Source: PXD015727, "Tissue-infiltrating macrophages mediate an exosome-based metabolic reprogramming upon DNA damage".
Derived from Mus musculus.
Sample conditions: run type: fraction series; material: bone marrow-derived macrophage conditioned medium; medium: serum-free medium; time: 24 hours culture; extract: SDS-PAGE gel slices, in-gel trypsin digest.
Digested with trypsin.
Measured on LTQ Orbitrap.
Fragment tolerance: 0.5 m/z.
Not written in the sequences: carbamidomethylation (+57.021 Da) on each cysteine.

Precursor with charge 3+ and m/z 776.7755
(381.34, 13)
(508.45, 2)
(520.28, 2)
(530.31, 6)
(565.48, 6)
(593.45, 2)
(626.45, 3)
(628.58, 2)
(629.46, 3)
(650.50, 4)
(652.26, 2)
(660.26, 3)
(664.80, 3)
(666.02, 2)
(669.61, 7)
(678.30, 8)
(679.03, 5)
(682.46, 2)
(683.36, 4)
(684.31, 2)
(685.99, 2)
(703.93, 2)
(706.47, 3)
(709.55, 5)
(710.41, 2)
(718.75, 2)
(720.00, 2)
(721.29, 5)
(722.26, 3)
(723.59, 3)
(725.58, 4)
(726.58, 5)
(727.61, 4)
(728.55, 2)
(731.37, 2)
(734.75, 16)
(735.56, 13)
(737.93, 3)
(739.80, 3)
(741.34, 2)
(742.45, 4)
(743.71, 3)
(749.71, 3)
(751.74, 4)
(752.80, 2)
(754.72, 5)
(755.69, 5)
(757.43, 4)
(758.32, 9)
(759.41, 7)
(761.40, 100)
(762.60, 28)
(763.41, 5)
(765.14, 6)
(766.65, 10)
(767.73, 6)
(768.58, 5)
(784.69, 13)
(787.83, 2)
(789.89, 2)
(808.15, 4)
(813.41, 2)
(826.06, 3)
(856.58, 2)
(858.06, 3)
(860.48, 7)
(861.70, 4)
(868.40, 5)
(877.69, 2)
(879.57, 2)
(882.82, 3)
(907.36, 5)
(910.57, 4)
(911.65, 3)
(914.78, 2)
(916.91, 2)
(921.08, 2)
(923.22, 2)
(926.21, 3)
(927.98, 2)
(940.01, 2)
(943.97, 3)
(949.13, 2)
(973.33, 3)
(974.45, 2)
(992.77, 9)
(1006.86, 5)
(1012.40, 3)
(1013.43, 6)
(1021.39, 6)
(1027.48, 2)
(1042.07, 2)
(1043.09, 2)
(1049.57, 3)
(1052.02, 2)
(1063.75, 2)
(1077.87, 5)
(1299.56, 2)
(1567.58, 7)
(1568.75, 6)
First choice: SIQLDGLVWGASKLVPVGYGIR, probability 0.99
PTMs: none
Calculated mass: 2327.3002 Da
Precursor mass error: +1.9 ppm
Share of listed intensity explained: 36%
Bond coverage: 3 of 21
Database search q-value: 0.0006
Species: Mus musculus
Observed mass: 2327.305 Da
Residues whose order the peaks leave open: S1-L14, P16-Y19, G20-R22
Fragment assignments:
381.34  y7^2
734.75  b14^2
761.40  y7
762.60  y7 isotope
784.69  b15^2
860.48  y8
992.77  b19^2